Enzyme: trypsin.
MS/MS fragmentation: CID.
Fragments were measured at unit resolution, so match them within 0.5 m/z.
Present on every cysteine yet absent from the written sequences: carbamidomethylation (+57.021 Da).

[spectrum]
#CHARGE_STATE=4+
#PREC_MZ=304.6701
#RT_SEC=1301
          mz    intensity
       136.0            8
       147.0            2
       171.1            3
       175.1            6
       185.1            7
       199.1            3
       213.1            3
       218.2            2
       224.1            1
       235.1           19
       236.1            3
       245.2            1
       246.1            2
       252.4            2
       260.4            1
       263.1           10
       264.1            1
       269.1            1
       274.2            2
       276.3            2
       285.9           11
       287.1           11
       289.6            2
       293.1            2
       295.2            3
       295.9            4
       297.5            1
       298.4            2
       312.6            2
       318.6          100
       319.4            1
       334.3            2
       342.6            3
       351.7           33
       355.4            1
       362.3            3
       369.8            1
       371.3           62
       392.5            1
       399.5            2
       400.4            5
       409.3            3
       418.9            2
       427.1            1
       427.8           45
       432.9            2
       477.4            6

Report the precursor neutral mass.
A neutral mass of 1214.651 Da follows from (m/z − 1.00728) × 4.

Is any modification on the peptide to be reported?
No reportable modification.

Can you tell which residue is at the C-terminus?
Arginine, written R.

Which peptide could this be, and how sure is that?
1) YVVIGHSERR 0.99

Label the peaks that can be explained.
y_1: 175.1
a_2: 235.1
b_2: 263.1
y_7 3+: 285.9
y_8 3+: 318.6
y_5 2+: 342.6
y_9 3+: 351.7
y_6 2+: 371.3
y_7 2+: 427.8
y_8 2+: 477.4

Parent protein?
Triosephosphate isomerase (tpiA, A6QF83), residues 92 to 101.

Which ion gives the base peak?
What appears at m/z 318.6 is y_8 3+, namely the last 8 residues (VIGHSERR), charge 3+.

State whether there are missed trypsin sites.
Total missed: 1 (after R9).